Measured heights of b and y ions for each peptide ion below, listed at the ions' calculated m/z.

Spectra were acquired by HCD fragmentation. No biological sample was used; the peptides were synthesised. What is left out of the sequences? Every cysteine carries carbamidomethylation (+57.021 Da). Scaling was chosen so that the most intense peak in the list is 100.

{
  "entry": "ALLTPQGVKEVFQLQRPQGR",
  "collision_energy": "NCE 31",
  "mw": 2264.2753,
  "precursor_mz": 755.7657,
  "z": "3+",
  "mz": [175.119,185.128,298.213,399.260,457.252,565.315,614.849,642.372,679.370,741.411,743.418,792.952,821.463,885.492,934.018,984.542,1041.084],
  "intensity": [2,21,17,14,3,1,2,2,3,2,8,3,12,6,100,21,11],
  "label": ["y1","b2","b3","b4","y4","y9^2","y10^2","b12^2","y11^2","y6","y12^2","y13^2","y14^2","y15^2","y16^2","y17^2","y18^2"]
}

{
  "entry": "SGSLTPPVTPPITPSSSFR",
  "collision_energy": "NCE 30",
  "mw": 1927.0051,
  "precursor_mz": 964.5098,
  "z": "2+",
  "mz": [175.119,232.093,446.225,543.277,544.790,595.314,680.336,693.375,739.398,741.901,781.384,840.446,991.521,1088.573,1189.621,1288.690,1385.742,1482.795,1583.843],
  "intensity": [5,3,8,2,13,1,7,2,3,100,4,5,5,43,14,3,9,30,2],
  "label": ["y1","b3","b5","b6","y10^2","y11^2","y6","y13^2","b8","y14^2","y7","b9","y9","y10","y11","y12","y13","y14","y15"]
}

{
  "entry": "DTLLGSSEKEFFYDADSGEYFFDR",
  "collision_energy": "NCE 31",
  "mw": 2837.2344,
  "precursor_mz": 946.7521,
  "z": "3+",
  "mz": [175.119,217.082,290.146,330.166,437.214,443.250,500.271,584.283,747.346,876.389,931.473,933.410,1020.442,1060.516,1135.469,1198.503,1206.506,1321.533,1354.652,1484.596,1631.665],
  "intensity": [73,43,21,72,43,30,13,54,89,27,11,98,100,40,93,34,65,74,23,41,12],
  "label": ["y1","b2","y2","b3","y3","b4","b5","y4","y5","y6","b9","y7","y8","b10","y9","y20^2","y10","y11","b12","y12","y13"]
}

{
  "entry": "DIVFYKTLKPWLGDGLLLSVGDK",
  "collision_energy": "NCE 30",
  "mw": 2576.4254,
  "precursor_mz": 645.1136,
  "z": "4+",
  "mz": [147.113,159.090,229.118,253.134,262.140,309.676,319.161,328.187,366.219,418.230,475.255,505.262,618.346,638.318,696.390,731.430,781.443,783.779,838.956,867.461,867.467,924.009,980.545,980.551,1372.747],
  "intensity": [6,6,36,3,4,8,29,32,7,24,16,100,100,10,3,41,5,7,4,32,32,19,21,21,6],
  "label": ["y1","imm(W)","b2","y5^2","y2","y6^2","y3","b3","y7^2","y4","b4","y5","y6","b5","b11^2","y7","b13^2","y21^3","b14^2","b7","b15^2","b16^2","b8","b17^2","y13"]
}

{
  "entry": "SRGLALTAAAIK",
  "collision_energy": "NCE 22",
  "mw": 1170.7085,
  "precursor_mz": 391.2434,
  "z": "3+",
  "mz": [147.113,237.158,243.145,260.197,287.682,299.687,331.234,344.224,350.211,402.271,414.246,473.308,485.283,574.356,598.367,687.440,699.415,770.452],
  "intensity": [14,3,3,11,23,7,11,3,9,46,14,61,100,93,50,10,8,3],
  "label": ["y1","y5^2","b5^2","y2","y6^2","b6^2","y3","y7^2","b7^2","y4","b4","y5","b5","y6","b6","y7","b7","b8"]
}

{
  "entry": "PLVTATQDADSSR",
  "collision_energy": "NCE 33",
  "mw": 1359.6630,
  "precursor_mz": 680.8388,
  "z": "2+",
  "mz": [175.119,211.144,262.151,310.213,349.183,411.260,464.210,482.297,535.247,575.770,650.274,778.333,879.380,950.417,1051.465,1150.533,1263.618],
  "intensity": [21,100,3,28,24,7,3,4,16,3,12,13,36,30,64,42,11],
  "label": ["y1","b2","y2","b3","y3","b4","y4","b5","y5","y11^2","y6","y7","y8","y9","y10","y11","y12"]
}

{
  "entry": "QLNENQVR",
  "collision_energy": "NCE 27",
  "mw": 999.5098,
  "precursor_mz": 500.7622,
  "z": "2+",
  "mz": [175.119,242.150,274.187,356.193,380.191,402.246,436.733,485.235,516.289,599.278,645.331,759.374,826.405,872.458],
  "intensity": [27,19,28,2,14,22,3,2,56,1,34,100,1,11],
  "label": ["y1","b2","y2","b3","y6^2","y3","y7^2","b4","y4","b5","y5","y6","b7","y7"]
}

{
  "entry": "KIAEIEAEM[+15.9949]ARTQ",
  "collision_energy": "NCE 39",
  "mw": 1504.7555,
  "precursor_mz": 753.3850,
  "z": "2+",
  "mz": [147.076,242.186,248.124,313.223,404.225,442.266,475.262,516.258,555.350,622.298,684.393,751.340,755.430,822.377,951.420,1064.504,1193.547,1264.584,1377.668],
  "intensity": [43,79,46,56,50,44,100,7,16,35,14,31,10,67,83,42,21,55,7],
  "label": ["y1","b2","y2","b3","y3","b4","y4","b9^2","b5","y5","b6","y6","b7","y7","y8","y9","y10","y11","y12"]
}